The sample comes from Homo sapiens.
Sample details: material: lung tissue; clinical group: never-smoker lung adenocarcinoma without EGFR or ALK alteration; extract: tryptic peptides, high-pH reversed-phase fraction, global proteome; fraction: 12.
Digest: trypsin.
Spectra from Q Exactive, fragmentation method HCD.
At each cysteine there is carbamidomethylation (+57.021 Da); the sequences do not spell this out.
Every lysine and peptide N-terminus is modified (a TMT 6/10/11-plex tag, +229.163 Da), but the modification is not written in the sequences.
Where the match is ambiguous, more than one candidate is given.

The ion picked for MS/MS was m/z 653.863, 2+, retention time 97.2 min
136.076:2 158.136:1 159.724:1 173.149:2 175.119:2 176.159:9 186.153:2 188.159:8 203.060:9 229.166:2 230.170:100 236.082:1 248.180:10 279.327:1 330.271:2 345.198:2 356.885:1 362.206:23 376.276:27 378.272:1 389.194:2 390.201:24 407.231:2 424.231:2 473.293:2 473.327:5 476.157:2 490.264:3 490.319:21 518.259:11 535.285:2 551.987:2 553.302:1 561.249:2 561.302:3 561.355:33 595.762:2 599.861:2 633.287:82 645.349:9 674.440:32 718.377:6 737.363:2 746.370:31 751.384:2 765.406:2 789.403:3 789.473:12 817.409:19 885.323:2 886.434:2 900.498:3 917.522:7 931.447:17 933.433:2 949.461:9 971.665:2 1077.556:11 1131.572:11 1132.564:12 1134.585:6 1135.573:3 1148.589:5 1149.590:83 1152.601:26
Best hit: CQDIANK
How sure: high
Modifications: only the fixed ones
Chemical formula: C49[13C]8H97N13[15N]2O17S
Theoretical neutral mass: 1305.7117 Da
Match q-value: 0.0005
Organism: Homo sapiens
Termini: one end was not made by the enzyme
Order taken from the database: none
Ion assignments:
  230.170 tag ion
  362.206 a1
  376.276 y1
  390.201 b1
  473.293 y2-17
  490.264 a2
  490.319 y2
  518.259 b2
  561.355 y3
  633.287 b3
  645.349 parent-17^2+
  674.440 y4
  718.377 a4
  746.370 b4
  789.473 y5
  817.409 b5
  900.498 y6-17
  917.522 y6
  931.447 b6